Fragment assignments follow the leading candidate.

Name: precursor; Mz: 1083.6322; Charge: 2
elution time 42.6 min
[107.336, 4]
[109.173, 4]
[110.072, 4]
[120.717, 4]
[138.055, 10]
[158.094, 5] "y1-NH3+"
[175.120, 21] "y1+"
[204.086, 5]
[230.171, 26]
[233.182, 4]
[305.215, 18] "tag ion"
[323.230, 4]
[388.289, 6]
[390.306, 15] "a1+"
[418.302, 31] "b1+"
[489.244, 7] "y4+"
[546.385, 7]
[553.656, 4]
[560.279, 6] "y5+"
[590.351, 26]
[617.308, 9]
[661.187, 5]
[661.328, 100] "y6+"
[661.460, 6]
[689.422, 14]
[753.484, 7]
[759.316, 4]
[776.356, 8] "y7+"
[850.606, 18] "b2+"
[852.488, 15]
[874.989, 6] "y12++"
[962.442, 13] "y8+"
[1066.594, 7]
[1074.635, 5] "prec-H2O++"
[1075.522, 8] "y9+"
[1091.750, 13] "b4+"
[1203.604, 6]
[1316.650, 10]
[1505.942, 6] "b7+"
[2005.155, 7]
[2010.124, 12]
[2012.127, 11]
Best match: [+304.2071]-IK[+304.2071]LQIWDTAGQER
Chance of being right: 60%
Close rivals: [+304.2071]-IK[+304.2071]IQLWDTAGQER 30%; [+304.2071]-IK[+304.2071]LQLWDTAGQER 10%
Neutral mass: 2165.250 Da

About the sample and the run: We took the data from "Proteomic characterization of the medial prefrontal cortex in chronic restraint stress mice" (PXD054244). Sample origin: Mus musculus. Recorded for this sample: material: medial prefrontal cortex. Proteins were digested with trypsin. Instrument = Orbitrap Fusion Lumos.